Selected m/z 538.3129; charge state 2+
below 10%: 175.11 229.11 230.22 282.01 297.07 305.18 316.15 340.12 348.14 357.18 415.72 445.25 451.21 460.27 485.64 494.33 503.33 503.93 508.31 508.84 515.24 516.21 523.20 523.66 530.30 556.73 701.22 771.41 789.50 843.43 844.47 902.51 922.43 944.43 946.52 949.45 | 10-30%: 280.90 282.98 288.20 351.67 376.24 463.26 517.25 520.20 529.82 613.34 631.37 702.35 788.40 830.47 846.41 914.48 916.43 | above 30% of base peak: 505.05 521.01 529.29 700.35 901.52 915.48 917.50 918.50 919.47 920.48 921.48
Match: (+304.21)-ASPAAQAR (confidence 99%)
Modifications: a TMTpro tag on the N-terminus
Bonds covered: 7 of 7
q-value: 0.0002
Protein match: beta-N-acetylhexosaminidase (KY5_3101c, A0A291Q8U4)
Residues: 323-330
Protein's organism: Streptomyces formicae
Neutral mass: 1074.611 Da
Residues whose order the peaks leave open: none
Ions assigned:
- 175.11: y1
- 229.11: y2-NH3
- 357.18: y3-NH3
- 376.24: b1
- 463.26: b2
- 516.21: y5
- 529.29: prec-H2O²⁺
- 613.34: y6
- 631.37: b4
- 700.35: y7
- 701.22: y7 iso1
- 702.35: b5
- 830.47: b6
- 901.52: b7
- 902.51: b7 iso1

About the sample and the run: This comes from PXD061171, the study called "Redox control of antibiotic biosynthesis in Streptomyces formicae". The sample originates from Streptomyces formicae. Sample details: material: whole-cell biomass; medium: SFM agar; time: 5 days growth. The proteins underwent trypsin digestion. Spectra were recorded on Orbitrap Eclipse using CID fragmentation. Low-resolution MS/MS; allow 0.5 m/z on fragment masses.